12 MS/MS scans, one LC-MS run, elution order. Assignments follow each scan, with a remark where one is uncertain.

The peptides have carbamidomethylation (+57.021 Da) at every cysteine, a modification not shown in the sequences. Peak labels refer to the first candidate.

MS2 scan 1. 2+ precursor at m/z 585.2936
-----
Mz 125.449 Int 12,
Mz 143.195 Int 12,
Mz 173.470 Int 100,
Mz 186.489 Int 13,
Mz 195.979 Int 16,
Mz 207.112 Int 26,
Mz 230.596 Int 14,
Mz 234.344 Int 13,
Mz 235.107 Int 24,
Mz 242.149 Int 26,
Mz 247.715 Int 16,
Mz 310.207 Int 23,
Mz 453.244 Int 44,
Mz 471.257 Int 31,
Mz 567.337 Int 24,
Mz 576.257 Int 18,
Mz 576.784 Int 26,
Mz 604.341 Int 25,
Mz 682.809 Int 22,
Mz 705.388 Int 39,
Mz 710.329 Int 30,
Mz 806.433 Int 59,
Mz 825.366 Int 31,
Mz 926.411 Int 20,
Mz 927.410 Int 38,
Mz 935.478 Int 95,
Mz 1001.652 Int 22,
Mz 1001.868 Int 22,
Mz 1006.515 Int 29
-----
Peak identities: 604.34 is y(5), 705.39 is y(6) +T, 806.43 is y(7) +T, 935.48 is y(8) +E, 1006.52 is y(9) +A, 235.11 is b(2) +YA, 207.11 is a(2), 576.78 is parent-NH3^2+
Possible peptides:
#1 YAETTQSITR: 99%
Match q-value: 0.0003

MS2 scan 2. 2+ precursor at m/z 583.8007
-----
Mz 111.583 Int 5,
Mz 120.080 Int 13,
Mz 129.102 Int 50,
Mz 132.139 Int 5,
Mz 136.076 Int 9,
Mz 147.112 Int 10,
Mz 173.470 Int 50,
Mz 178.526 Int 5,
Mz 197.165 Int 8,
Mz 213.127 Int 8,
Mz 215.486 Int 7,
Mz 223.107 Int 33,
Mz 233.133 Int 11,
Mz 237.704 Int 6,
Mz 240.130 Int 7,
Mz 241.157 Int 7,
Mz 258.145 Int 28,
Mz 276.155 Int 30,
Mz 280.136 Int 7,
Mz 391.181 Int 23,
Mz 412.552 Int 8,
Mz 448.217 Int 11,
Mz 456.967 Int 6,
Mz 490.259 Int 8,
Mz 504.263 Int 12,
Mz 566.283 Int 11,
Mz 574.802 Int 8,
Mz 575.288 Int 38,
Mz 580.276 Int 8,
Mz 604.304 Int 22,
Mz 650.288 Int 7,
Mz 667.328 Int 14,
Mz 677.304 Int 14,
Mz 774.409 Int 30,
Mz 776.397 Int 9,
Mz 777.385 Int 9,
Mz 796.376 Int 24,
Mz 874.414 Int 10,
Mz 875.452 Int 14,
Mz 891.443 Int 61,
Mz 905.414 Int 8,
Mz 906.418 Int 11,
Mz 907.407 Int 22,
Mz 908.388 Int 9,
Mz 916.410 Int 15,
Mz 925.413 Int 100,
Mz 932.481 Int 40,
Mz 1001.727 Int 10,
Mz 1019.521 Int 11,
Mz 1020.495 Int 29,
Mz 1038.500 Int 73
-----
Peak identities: 147.11 is y(1) +K, 276.16 is y(2) +E, 391.18 is y(3) +D, 504.26 is y(4) +L, 667.33 is y(5) +Y, 796.38 is y(6) +E, 925.41 is y(7) +E, 1038.50 is y(8) +I, 891.44 is b(7), 1020.50 is b(8) +E, 129.10 is y(1)-H2O, 258.15 is y(2)-H2O, 907.41 is y(7)-H2O, 908.39 is y(7)-NH3, 874.41 is b(7)-NH3, 575.29 is parent-NH3^2+, 136.08 is imm(Y)
Possible peptides:
#1 KIEEYLDEK: 99%
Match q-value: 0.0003
Further peaks fit a co-eluting peptide: FSGTGINSEVR, 2+, precursor 583.79. Ions: 490.26 is y(4), 604.30 is y(5), 774.41 is y(7), 875.45 is y(8), 932.48 is y(9)

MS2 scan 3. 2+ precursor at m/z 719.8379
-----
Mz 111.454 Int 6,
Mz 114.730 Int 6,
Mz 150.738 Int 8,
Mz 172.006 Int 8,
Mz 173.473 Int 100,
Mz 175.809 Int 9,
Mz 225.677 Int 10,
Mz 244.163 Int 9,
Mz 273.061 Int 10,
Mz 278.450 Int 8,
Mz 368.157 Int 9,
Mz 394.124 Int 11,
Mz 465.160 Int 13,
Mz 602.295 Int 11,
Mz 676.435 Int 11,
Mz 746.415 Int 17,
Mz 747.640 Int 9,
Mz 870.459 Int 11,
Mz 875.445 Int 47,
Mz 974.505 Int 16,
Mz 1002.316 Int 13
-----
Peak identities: 746.42 is y(7), 875.45 is y(8) +E, 974.51 is y(9) +V, 394.12 is b(3) +YDD, 465.16 is b(4) +A
Possible peptides:
#1 YDDAVEAQEALSK: 90%
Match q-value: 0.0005

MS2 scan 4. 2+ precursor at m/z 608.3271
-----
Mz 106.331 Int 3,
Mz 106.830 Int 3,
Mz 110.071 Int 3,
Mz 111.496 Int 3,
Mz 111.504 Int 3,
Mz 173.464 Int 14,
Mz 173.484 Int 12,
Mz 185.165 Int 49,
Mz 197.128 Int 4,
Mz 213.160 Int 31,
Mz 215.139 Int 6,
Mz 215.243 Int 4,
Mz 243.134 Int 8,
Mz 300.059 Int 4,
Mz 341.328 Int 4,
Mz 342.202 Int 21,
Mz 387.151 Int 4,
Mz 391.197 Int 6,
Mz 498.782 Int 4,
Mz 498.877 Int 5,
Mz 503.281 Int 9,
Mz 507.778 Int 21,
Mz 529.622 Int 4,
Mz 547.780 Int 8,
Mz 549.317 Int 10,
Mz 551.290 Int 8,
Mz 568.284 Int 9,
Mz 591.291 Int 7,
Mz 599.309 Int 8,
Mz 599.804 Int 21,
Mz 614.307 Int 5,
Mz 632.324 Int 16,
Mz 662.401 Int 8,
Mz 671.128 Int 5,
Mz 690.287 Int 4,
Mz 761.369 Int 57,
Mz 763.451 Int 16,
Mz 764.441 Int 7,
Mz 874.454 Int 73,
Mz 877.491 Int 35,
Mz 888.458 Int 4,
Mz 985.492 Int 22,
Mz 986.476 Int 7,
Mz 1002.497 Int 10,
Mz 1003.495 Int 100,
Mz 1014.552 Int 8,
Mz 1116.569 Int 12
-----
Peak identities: 503.28 is y(4), 632.32 is y(5) +E, 761.37 is y(6) +E, 874.45 is y(7) +I, 1003.50 is y(8) +E, 1116.57 is y(9) +L, 213.16 is b(2) +VL, 342.20 is b(3) +E, 985.49 is y(8)-H2O, 986.48 is y(8)-NH3, 185.17 is a(2), 215.14 is int. LE-CO, 243.13 is int. LE, 387.15 is int. EEQ
Possible peptides:
#1 VLEIEEEQVK: 99%
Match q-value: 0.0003

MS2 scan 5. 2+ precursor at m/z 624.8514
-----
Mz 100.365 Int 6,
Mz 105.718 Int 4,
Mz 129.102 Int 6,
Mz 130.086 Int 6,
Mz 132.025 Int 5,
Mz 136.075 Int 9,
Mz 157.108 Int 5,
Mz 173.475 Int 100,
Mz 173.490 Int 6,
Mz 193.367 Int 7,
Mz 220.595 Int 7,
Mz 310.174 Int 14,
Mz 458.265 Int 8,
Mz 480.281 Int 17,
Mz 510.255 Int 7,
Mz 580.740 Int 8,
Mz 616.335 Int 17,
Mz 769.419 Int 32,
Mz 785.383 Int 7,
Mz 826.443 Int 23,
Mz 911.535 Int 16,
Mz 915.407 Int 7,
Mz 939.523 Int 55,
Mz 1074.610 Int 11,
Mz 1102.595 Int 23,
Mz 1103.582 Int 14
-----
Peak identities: 310.17 is y(2) +YK, 480.28 is y(4) +GL, 769.42 is b(7), 826.44 is b(8) +G, 939.52 is b(9) +L, 1102.60 is b(10) +Y, 129.10 is y(1)-H2O, 130.09 is y(1)-NH3, 911.54 is a(9), 616.34 is parent-NH3^2+, 136.08 is imm(Y)
Possible peptides:
#1 RLELAADGLYK: 90%
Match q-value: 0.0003

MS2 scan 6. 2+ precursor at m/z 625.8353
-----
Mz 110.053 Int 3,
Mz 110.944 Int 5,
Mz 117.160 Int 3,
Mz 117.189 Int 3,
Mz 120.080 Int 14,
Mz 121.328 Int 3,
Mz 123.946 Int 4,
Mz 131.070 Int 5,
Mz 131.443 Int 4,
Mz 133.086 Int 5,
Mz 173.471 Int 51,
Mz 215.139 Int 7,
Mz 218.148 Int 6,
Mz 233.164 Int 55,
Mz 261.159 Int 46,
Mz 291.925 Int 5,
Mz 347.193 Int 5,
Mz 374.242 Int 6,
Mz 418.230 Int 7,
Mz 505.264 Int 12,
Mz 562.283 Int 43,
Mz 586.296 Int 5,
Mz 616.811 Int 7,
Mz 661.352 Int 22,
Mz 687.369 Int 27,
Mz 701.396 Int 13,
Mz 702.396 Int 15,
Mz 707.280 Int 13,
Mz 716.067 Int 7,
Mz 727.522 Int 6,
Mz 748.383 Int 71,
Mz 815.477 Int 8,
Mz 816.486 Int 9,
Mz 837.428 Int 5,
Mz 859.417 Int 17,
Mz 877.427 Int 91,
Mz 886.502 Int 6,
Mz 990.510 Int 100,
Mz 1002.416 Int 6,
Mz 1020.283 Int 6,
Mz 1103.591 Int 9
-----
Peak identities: 218.15 is y(2) +AK, 347.19 is y(3) +E, 418.23 is y(4) +A, 505.26 is y(5) +S, 562.28 is y(6) +G, 661.35 is y(7) +V, 748.38 is y(8) +S, 877.43 is y(9) +E, 990.51 is y(10) +I, 1103.59 is y(11) +L, 261.16 is b(2) +FL, 374.24 is b(3) +I, 859.42 is y(9)-H2O, 233.16 is a(2), 120.08 is imm(F)
Possible peptides:
#1 FLIESVGSAEAK: 99%
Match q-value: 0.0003

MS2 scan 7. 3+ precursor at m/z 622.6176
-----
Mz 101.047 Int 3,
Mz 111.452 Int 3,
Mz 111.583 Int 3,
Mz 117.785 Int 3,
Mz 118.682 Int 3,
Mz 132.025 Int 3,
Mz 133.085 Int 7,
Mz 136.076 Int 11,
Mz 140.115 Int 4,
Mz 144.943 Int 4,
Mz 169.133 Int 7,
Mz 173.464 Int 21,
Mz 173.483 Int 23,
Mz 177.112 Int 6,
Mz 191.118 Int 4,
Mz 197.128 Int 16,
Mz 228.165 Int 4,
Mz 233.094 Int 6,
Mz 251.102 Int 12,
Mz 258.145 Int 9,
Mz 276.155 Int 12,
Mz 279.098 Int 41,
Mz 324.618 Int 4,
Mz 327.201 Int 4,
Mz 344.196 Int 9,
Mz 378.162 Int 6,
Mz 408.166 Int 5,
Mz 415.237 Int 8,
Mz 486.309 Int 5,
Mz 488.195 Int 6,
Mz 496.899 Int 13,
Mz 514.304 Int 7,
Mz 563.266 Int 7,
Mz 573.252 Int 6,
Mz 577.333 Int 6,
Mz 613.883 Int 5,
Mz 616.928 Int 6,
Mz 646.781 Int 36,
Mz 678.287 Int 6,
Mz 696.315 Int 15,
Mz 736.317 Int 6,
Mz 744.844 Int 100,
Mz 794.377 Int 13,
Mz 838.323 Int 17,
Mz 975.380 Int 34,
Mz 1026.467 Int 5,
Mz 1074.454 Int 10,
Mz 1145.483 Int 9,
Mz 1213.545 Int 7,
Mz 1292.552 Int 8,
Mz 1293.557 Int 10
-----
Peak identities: 276.16 is y(2) +EK, 563.27 is y(5) +ATD, 678.29 is y(6) +D, 838.32 is y(7) +C, 975.38 is y(8) +H, 488.20 is y(8)^2+, 1074.45 is y(9) +V, 1145.48 is y(10) +A, 573.25 is y(10)^2+, 1292.55 is y(11) +F, 646.78 is y(11)^2+, 696.32 is y(12)^2+ +V, 744.84 is y(13)^2+ +P, 496.90 is y(13)^3+, 794.38 is y(14)^2+ +V, 279.10 is b(2) +YD, 378.16 is b(3) +V, 258.15 is y(2)-H2O, 251.10 is a(2), 169.13 is int. VP-CO, 197.13 is int. VP, 344.20 is int. PVF, 514.30 is int. PVFAV, 136.08 is imm(Y), 1293.56 is y(11) 13C
Possible peptides:
#1 YDVPVFAVHCDATDEK: 99%
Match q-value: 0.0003

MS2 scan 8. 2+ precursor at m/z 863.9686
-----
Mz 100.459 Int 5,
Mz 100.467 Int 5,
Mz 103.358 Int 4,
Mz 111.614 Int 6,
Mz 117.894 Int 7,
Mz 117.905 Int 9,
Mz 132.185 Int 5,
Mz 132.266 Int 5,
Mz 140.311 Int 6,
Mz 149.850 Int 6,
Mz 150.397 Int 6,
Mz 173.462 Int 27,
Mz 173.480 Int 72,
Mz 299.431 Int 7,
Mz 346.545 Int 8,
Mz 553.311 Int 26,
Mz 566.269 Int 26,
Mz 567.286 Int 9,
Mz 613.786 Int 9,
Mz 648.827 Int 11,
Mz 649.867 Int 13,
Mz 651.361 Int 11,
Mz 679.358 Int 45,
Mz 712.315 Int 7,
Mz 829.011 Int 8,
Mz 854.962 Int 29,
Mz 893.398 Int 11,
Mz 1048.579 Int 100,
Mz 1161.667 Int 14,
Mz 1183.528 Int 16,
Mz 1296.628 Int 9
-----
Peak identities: 553.31 is y(5), 1048.58 is y(10), 1161.67 is y(11) +L, 649.87 is y(12)^2+ +H, 566.27 is b(4), 679.36 is b(5) +L, 651.36 is a(5), 854.96 is parent-H2O^2+
Possible peptides:
#1 EWLHLPAEVVPATHK: 90%
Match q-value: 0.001

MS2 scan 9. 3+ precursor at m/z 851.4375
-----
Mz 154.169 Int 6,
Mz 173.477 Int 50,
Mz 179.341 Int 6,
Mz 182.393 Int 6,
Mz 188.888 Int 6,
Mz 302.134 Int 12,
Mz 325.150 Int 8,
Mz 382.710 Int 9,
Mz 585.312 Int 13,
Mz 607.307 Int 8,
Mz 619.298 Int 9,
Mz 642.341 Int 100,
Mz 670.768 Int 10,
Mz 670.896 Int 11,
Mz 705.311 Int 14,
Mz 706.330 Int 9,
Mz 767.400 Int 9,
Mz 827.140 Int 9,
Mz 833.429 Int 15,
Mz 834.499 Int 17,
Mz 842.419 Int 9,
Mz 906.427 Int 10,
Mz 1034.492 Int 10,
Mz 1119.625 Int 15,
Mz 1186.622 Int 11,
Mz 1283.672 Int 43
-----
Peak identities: 1186.62 is y(10), 1283.67 is y(11) +P, 642.34 is y(11)^2+, 302.13 is b(3) +TEA, 842.42 is b(9)
Possible peptides:
#1 TEAAPTVATQEAVPPSEEELEILK: 60%

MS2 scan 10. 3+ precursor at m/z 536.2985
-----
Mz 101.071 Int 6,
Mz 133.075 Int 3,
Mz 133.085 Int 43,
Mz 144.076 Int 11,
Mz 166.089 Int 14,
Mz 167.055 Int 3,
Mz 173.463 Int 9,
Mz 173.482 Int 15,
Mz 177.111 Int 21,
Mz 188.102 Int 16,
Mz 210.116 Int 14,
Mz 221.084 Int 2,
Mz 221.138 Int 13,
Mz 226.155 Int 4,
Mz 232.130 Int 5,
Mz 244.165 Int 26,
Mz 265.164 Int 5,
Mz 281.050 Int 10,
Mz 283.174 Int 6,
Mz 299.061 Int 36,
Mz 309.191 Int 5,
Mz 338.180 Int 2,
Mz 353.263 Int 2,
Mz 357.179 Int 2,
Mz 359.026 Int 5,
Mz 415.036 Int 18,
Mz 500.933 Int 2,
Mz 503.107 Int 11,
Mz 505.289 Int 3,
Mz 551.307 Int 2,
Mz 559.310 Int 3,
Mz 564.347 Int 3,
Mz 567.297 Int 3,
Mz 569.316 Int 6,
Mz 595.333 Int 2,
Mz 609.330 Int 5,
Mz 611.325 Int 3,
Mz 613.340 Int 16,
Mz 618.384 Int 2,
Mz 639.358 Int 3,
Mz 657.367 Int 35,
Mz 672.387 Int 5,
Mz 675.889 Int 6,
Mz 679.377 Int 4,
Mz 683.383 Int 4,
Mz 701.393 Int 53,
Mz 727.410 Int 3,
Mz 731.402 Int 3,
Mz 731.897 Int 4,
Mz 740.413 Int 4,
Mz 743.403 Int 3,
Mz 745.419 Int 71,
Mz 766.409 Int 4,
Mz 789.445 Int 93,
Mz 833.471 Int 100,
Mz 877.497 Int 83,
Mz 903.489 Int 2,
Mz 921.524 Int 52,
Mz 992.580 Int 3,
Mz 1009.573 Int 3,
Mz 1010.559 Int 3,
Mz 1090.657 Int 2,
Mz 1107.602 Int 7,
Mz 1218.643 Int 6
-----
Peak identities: 244.17 is y(2) +PK, 559.31 is y(5) +TVD, 672.39 is y(6) +L, 1009.57 is y(9) +SHL, 505.29 is y(9)^2+, 675.89 is y(12)^2+ +DLI, 226.16 is y(2)-H2O, 731.40 is y(13)-NH3^2+, 101.07 is a(2), 731.90 is y(13)-NH3^2+ 13C
Possible peptides:
#1 GAQDLISHLLTVDPK: 90%
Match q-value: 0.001

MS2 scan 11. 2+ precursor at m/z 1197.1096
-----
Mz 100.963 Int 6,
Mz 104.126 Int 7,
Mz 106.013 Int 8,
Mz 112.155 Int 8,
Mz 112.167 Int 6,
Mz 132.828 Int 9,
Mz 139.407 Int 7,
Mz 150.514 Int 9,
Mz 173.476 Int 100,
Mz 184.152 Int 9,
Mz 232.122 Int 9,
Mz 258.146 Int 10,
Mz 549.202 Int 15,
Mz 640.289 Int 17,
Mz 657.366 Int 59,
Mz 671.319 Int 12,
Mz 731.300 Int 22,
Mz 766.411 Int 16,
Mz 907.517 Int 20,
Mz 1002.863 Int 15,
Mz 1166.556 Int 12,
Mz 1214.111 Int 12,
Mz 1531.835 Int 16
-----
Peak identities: 657.37 is y(7), 907.52 is y(9) +LH, 1531.84 is y(15), 766.41 is y(15)^2+, 549.20 is b(5), 731.30 is b(7)-H2O
Possible peptides:
#1 SETCALSIPELGLDLHPGTLGGR: 60%

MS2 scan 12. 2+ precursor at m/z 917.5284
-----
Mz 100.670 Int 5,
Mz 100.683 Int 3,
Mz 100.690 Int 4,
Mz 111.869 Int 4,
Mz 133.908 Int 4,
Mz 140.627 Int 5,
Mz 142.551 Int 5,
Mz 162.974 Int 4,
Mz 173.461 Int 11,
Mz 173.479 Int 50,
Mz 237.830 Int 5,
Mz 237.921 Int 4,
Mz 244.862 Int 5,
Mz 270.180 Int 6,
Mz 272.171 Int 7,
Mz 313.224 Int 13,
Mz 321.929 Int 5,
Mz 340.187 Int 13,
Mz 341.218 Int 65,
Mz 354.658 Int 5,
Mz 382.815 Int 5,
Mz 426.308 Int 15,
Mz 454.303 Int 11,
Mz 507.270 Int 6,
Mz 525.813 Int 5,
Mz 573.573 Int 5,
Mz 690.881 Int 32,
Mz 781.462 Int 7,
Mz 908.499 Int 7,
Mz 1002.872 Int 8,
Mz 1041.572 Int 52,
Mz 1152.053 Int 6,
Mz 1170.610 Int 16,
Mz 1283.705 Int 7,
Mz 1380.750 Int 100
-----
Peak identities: 272.17 is y(2) +PR, 781.46 is y(7), 1041.57 is y(9) +PY, 1170.61 is y(10) +E, 1283.71 is y(11) +I, 1380.75 is y(12) +P, 690.88 is y(12)^2+, 341.22 is b(4), 454.30 is b(5) +I, 313.22 is a(4), 426.31 is a(5), 270.18 is int. IVG, 340.19 is int. PIE
Possible peptides:
#1 AIVGIPIEPYPEVAIPR: 90%
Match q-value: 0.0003

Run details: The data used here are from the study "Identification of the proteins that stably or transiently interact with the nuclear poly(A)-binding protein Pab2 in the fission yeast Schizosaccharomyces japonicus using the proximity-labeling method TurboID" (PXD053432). Material from Schizosaccharomyces japonicus was analysed. The study asks which proteins stably or transiently associate with the nuclear poly(A)-binding protein Pab2 in fission yeast Schizosaccharomyces japonicus, as part of work on Pab2's role in centromeric heterochromatin. Biotinylated proteins from a strain expressing Pab2-TurboID were compared with those from the untagged parental strain. Experimental condition: material: vegetative cells; genotype: Pab2-TurboID fusion; treatment: bait: Pab2-TurboID proximity labeling; extract: streptavidin enrichment of biotinylated proteins. The proteins underwent trypsin digestion. Setup: Orbitrap Fusion, HCD.